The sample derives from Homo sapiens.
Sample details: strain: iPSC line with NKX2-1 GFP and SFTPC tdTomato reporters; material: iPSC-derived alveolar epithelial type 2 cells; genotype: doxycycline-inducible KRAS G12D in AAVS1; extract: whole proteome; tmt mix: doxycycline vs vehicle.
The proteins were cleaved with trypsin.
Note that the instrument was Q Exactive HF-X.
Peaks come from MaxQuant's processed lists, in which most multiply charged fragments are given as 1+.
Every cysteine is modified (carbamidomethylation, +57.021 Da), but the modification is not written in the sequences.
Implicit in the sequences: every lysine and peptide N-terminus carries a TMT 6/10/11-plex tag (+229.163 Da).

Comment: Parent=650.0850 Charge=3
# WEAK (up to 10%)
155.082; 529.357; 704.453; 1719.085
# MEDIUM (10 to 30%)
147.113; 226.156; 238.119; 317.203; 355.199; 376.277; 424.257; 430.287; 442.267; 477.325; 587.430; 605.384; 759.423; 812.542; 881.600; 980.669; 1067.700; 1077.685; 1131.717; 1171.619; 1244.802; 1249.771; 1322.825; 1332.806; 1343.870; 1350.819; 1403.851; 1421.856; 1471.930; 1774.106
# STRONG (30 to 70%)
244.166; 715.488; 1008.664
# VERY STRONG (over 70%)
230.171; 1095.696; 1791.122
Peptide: SLVSKGTLVQTK
Reliability: high
Lower-ranked matches: none
Formula: C79[13C]12H161N18[15N]3O24
Cleavages seen: 8 of 11
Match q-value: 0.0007
Residues the ladder does not order: S4-T7
Fragment assignments: 230.17 intact tag, 1131.72 b7, 376.28 y1, 1244.80 b8, 605.38 y3, 1343.87 b9, 317.20 b1, 477.33 y2, 430.29 b2, 1471.93 b10, 529.36 b3, 704.45 y4